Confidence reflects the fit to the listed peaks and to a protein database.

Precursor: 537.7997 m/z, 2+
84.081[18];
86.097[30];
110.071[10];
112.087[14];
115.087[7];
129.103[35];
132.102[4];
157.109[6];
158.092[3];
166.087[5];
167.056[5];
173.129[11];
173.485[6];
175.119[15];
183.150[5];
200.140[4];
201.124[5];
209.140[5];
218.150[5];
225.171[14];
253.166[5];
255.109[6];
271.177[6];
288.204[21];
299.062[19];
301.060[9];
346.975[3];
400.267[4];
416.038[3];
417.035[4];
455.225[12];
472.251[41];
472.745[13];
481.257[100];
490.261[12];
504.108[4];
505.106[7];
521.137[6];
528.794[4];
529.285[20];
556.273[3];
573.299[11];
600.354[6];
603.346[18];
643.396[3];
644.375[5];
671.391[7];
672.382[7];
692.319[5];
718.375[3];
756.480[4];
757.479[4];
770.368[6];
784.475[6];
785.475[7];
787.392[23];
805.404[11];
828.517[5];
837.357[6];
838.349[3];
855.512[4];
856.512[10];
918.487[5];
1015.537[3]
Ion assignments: immonium L/I 86.097 | immonium R-NH3 112.087 | y1 132.102 | b2-NH3 253.166 | y2-NH3 271.177 | y2 288.204 | b4-NH3 455.225 | b4 472.251 | p-H2O(2+) 528.794 | p-NH3(2+) 529.285 | b5-NH3 556.273 | b5 573.299 | y5 603.346 | y6 718.375 | b7-NH3 770.368 | b7 787.392 | y7 805.404 | y8 918.487
Match: RLSDTVDRL
Posterior probability: 99%
Formula: C44H79N15O16 | Theoretical neutral mass: 1073.5829 Da | Explained intensity: 35% | Cleavages seen: 7 of 8 | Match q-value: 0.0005 | Neutral mass: 1073.585 Da | Order taken from the database: V6-D7

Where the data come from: The specimen is from Homo sapiens. The sample: run type: fraction series; strain: SK-N-MC expressing HLA-A*02:01; material: cells; health: Ewing sarcoma; treatment: interferon gamma; dose: 100 IU/mL; time: 24 h; extract: HLA class I peptides (bb7.2 immunoprecipitation); fraction: 6. Peptides analyzed as is, no protease digest. Tandem mass spectra were obtained on Orbitrap Fusion by means of HCD fragmentation.